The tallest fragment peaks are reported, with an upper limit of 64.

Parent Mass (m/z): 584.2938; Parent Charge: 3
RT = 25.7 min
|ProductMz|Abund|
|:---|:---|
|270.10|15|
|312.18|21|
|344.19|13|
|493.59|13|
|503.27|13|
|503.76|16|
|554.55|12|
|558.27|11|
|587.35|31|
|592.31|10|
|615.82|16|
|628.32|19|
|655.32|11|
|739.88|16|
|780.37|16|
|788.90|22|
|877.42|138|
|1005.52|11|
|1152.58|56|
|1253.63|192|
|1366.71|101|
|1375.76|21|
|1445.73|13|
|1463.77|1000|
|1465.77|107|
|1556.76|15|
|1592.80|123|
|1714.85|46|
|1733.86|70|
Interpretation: GTEPITFKPGMMVQSK
Probability: 99%
Alternatives: none close
Mods: none
Elemental formula: C77H127N19O23S2
Calculated mass: 1749.8794 Da
Matched intensity: 80%
Protein match: Cytochrome c oxidase polypeptide V (PDIGIT_LOCUS4177, A0A9W4U897)
Taxon: Periconia digitata
Peptide ends: one end was not made by the enzyme
Residues the ladder does not order: G1-T2, G10-M11, M12-K16
Identified fragments: 592.31 y5; 780.37 y7; 877.42 y8; 1005.52 y9; 503.27 y9++; 1152.58 y10; 1253.63 y11; 1366.71 y12; 1463.77 y13; 1592.80 y14; 344.19 y3-H2O; 270.10 b3-H2O; 587.35 int(PITFK)

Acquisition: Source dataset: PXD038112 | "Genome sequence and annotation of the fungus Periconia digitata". Sample species: Periconia digitata. Sample conditions: strain: Y3 (CNCM I-4278); material: mycelium. Digestion protease: trypsin. The data come from timsTOF Pro.